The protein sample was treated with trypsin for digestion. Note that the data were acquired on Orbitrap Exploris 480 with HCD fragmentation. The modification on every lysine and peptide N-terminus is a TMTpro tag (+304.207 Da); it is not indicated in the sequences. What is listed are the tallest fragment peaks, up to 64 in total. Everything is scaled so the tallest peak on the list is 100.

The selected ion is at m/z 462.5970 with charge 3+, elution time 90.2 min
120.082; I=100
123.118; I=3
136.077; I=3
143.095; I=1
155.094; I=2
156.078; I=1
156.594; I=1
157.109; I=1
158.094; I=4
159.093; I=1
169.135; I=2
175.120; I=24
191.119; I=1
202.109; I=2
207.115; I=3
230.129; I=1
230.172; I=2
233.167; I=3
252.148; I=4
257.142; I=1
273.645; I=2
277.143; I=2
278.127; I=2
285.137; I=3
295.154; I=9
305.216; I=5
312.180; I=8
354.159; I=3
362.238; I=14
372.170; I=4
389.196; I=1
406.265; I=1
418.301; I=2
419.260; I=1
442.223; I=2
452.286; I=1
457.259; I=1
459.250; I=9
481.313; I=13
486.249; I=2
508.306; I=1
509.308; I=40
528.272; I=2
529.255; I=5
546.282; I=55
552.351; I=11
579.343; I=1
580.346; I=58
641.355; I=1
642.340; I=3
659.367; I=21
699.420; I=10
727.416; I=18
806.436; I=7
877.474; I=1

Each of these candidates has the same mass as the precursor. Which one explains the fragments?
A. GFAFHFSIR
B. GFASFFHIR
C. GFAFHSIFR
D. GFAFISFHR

It is D, GFAFISFHR.

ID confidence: firm, 99%
Matched peaks: 175.12 (y1); 312.18 (y2); 156.59 (y2++); 459.25 (y3); 230.13 (y3++); 546.28 (y4); 273.65 (y4++); 659.37 (y5); 806.44 (y6); 877.47 (y7); 362.24 (b1); 509.31 (b2); 580.35 (b3); 727.42 (b4); 157.11 (y1-H2O); 158.09 (y1-NH3); 295.15 (y2-NH3); 442.22 (y3-NH3); 528.27 (y4-H2O); 529.26 (y4-NH3); 641.36 (y5-H2O); 642.34 (y5-NH3); 481.31 (a2); 552.35 (a3); 699.42 (a4); 257.14 (internal-FH-CO); 285.14 (internal-FH); 354.16 (internal-SFH-H2O); 372.17 (internal-SFH); 120.08 (imm F); 305.22 (tag ion)